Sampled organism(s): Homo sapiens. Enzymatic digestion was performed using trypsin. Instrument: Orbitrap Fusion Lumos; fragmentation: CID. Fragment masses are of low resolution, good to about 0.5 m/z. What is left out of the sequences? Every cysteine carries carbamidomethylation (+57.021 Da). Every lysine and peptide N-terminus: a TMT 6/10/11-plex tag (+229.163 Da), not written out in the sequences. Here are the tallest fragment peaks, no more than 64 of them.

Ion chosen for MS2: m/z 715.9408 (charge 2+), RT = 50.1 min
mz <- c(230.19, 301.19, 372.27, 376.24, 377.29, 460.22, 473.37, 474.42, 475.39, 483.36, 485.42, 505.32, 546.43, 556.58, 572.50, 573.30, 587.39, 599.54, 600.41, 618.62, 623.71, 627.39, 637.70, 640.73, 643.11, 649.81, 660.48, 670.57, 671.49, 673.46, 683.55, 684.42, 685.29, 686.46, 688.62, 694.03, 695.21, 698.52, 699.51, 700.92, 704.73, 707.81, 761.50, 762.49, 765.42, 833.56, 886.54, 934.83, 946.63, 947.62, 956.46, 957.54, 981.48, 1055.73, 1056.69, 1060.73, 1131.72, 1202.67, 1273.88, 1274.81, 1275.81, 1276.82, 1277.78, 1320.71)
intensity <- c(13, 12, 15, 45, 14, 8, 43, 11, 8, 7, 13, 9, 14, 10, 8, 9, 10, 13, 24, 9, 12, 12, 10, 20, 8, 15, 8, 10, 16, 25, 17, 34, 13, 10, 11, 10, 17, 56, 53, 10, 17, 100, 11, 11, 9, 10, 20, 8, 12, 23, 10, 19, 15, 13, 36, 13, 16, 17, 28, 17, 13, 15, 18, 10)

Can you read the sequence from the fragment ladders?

Precursor at m/z 715.9408 and 2+, hence neutral mass 1429.867 Da.

The y-ion series, read from the C-terminus, with a start of 19.018 (water plus a proton):
y1 376.24: +357.22 = K(+229.16)
y3 546.43: +170.19 = a gap that fits A + V, or G + L/I (order open)
y4 660.48: +114.05 = N
y5 761.50: +101.02 = T
y7 946.63: +185.13 = a gap that fits A + N, or G + Q (order open)
What is left from the last y ion to MH+: 484.24 = a gap that fits R + V, after taking off the terminal +229.16 (order open)

The b series goes from the N-terminus, and its starting value is a proton (1.007):
b1 301.19: +300.18 = A with the terminal +229.16
b2 372.27: +71.08 = A
b3 485.42: +113.15 = L/I
b4 599.54: +114.12 = N
b5 670.57: +71.03 = A
b ion 956.46: +285.89 = a gap that this step does not resolve
b ion 1055.73: +99.27 = V
Interval from the last b ion to the full peptide (MH+ less H2O): 357.13 = K(+229.16)

Across the two ladders, b 956.46 to the complement of y 546.43: 71.01 = A

The peptide comes out as AALNATNAVK, calculated mass 1429.866 Da. Caveat: nothing in these steps tells L from I.

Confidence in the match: near certain
Peak identities:
m/z 707.81: prec-NH3 2+
m/z 376.24: y1
m/z 372.27: b2
m/z 377.29: y1 isotope
m/z 546.43: y3
m/z 485.42: b3
m/z 599.54: b4
m/z 1055.73: b9
m/z 301.19: b1
m/z 946.63: y7
m/z 761.50: y5
m/z 956.46: b8
m/z 670.57: b5
m/z 660.48: y4